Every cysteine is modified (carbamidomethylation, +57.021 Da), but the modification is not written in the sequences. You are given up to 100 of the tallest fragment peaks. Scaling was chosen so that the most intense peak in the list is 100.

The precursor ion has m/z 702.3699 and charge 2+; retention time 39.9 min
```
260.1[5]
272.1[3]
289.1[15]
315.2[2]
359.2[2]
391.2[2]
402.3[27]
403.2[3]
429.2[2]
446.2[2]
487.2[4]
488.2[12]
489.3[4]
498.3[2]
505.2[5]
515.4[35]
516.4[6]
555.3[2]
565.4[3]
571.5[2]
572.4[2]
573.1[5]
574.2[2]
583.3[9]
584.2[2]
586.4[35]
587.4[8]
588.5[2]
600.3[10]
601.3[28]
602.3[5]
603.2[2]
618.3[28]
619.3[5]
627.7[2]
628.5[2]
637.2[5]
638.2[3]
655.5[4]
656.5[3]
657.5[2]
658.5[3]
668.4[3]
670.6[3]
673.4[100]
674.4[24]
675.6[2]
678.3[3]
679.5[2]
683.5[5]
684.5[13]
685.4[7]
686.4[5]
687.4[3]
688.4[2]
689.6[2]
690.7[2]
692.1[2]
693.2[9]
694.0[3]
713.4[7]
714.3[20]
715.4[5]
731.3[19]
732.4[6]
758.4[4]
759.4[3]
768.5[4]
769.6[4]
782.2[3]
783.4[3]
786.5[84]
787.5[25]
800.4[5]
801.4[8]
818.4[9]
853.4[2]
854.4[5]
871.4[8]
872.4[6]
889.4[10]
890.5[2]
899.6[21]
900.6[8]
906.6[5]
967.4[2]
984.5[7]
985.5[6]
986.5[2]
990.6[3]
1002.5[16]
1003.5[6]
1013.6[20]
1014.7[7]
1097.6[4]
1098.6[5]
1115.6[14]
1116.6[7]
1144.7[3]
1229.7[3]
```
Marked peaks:
289.1 → y(2)
402.3 → y(3)
515.4 → y(4)
586.4 → y(5)
673.4 → y(6)
786.5 → y(7)
899.6 → y(8)
1013.6 → y(9)
1144.7 → y(10)
260.1 → b(3)
391.2 → b(4)
505.2 → b(5)
618.3 → b(6)
731.3 → b(7)
818.4 → b(8)
889.4 → b(9)
1002.5 → b(10)
1115.6 → b(11)
1229.7 → b(12)
272.1 → y(2)-NH3
498.3 → y(4)-NH3
655.5 → y(6)-H2O
768.5 → y(7)-H2O
487.2 → b(5)-H2O
488.2 → b(5)-NH3
600.3 → b(6)-H2O
601.3 → b(6)-NH3
713.4 → b(7)-H2O
714.3 → b(7)-NH3
800.4 → b(8)-H2O
801.4 → b(8)-NH3
871.4 → b(9)-H2O
984.5 → b(10)-H2O
1097.6 → b(11)-H2O
1098.6 → b(11)-NH3
693.2 → precursor-H2O²⁺
403.2 → y(3) 13C
489.3 → b(5)-NH3 13C
516.4 → y(4) 13C
587.4 → y(5) 13C
602.3 → b(6)-NH3 13C
619.3 → b(6) 13C
674.4 → y(6) 13C
715.4 → b(7)-NH3 13C
732.4 → b(7) 13C
787.5 → y(7) 13C
890.5 → b(9) 13C
900.6 → y(8) 13C
1003.5 → b(10) 13C
1014.7 → y(9) 13C
1116.6 → b(11) 13C
First choice: SGDMNLLSALINR
Assignment confidence: 99%
Modifications: none | Theoretical neutral mass: 1402.7238 Da | Matched intensity: 81% | Residues whose order the peaks leave open: S1-D3

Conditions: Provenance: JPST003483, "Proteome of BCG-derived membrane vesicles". The sample derives from Mycobacterium tuberculosis variant bovis BCG. The proteomes of membrane vesicles (extracellular vesicles) from Mycobacterium bovis BCG were compared between two culture conditions: static culture in Sauton's medium, used for vaccine production, and planktonic culture in Mueller-Hinton II broth. Two samples came from each condition. Recorded for this sample: strain: BCG; material: membrane vesicles; extract: SDS-PAGE in-gel tryptic digest. The proteins underwent trypsin digestion. Instrument = LTQ Orbitrap Velos Pro. Fragment tolerance: 0.5 m/z.